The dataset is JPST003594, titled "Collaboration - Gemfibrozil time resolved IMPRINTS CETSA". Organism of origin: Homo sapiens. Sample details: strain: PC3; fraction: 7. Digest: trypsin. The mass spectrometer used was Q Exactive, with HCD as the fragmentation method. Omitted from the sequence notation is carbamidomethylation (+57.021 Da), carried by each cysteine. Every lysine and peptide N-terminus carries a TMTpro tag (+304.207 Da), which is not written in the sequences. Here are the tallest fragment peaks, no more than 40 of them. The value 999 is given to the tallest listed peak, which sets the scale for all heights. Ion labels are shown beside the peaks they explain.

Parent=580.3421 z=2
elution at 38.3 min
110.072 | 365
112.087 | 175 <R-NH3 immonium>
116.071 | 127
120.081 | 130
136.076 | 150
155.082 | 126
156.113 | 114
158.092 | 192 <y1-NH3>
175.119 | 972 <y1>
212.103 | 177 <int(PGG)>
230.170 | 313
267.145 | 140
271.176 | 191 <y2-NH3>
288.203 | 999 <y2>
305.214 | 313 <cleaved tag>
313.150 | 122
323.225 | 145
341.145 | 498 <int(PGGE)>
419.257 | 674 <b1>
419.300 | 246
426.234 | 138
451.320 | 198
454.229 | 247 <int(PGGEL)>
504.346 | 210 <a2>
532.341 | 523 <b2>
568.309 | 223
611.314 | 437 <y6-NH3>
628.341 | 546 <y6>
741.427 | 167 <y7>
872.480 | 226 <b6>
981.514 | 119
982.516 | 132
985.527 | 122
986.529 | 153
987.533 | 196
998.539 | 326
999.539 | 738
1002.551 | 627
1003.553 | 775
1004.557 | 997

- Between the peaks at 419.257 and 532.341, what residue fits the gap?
  A gap of 113.084 fits leucine or isoleucine (L/I), residue mass 113.084.

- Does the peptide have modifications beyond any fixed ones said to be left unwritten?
  No, nothing to report.

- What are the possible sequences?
  1. NLPGGELR (98%)

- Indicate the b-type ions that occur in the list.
  b1, b2 and b6.

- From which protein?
  Exosome complex component RRP4 (EXOSC2, Q13868), residues 114 to 121.

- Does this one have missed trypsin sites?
  No.